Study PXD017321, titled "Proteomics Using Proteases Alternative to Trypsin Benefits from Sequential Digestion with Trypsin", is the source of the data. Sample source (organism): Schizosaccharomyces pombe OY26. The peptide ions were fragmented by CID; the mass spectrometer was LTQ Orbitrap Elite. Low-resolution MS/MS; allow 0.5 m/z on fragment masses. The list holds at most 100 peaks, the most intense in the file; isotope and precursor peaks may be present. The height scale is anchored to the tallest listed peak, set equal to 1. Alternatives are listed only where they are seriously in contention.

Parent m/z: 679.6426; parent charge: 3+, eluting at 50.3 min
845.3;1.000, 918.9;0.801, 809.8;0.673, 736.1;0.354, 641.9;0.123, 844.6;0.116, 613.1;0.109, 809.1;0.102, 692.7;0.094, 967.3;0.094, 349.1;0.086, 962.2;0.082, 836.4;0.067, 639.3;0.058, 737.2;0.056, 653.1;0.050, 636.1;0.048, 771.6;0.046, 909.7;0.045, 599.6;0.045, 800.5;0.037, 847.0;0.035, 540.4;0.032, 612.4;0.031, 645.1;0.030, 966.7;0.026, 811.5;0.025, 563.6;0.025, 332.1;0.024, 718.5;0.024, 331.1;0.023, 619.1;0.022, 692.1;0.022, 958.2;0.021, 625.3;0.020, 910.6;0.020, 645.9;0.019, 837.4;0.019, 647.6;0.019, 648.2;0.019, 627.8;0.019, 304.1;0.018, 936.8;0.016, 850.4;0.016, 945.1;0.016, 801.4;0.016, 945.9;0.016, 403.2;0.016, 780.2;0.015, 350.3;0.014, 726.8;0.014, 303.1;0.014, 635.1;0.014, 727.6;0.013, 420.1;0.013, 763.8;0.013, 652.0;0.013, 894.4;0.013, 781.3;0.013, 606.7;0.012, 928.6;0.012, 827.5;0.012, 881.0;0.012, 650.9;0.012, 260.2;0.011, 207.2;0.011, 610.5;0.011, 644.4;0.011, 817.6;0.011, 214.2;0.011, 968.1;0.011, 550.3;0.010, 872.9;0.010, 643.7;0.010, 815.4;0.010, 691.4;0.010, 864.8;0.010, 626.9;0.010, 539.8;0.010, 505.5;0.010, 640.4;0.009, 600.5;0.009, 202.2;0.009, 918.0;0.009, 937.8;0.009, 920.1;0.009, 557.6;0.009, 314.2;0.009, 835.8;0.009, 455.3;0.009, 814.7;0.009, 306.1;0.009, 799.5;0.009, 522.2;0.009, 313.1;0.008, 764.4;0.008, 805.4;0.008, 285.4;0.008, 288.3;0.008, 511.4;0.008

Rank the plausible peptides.
NSFAFSGEC(cam)KNRKYAEE, probability 0.99

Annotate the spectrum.
639.3 → y5
599.6 → y9^2
692.7 → y11^2
736.1 → y12^2
809.8 → y13^2
918.9 → y15^2
962.2 → y16^2
641.9 → y16^3
349.1 → b3
800.5 → y13-H2O^2
331.1 → b3-H2O
332.1 → b3-NH3
613.1 → b11-H2O^2 or y15^3
845.3 → b14^2 or y14^2
350.3 → b3 M+1
640.4 → y5 M+1

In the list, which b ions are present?
b3.

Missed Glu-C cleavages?
Yes; the enzyme missed 2, after E8 and E16.

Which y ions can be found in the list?
y5, y9, y11, y12, y13, y15 and y16.

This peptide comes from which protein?
Inorganic pyrophosphatase (ppa1, P19117), residues 203 to 219.